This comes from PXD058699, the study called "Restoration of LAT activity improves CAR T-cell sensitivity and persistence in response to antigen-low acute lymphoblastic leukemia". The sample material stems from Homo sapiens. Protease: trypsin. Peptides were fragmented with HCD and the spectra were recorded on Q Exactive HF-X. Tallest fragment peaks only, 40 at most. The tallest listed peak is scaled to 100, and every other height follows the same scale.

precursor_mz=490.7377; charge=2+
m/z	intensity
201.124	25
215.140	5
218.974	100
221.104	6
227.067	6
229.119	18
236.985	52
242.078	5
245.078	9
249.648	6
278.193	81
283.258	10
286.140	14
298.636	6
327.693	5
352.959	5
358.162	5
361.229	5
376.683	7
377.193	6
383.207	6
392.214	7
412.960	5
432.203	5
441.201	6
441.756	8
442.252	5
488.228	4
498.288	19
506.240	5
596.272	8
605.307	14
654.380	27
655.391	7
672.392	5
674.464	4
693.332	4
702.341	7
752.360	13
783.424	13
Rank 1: VEGVHT(ph)PR(+6)
ID confidence: 99%
Precursor mass error: +2.5 ppm
Cleavages seen: 5 of 7
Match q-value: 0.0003
From protein: Phosphofurin acidic cluster sorting protein 1 (PACS1, Q6VY07)
Position in protein: 499-506
Protein's organism: Homo sapiens
Observed mass: 979.461 Da
Stretches of unproven order: H5-T6, P7-R8
What each peak is: [(278.19, "y2"), (596.27, "y4"), (298.64, "y4 2+"), (752.36, "y6"), (376.68, "y6 2+"), (441.20, "y7 2+"), (229.12, "b2"), (286.14, "b3"), (361.23, "y3-H3PO4"), (498.29, "y4-H3PO4"), (249.65, "y4-H3PO4 2+"), (654.38, "y6-H3PO4"), (327.69, "y6-H3PO4 2+"), (783.42, "y7-H3PO4"), (392.21, "y7-H3PO4 2+"), (432.20, "y7-H2O 2+"), (605.31, "b6-H3PO4"), (201.12, "a2"), (441.76, "precursor-H3PO4 2+")]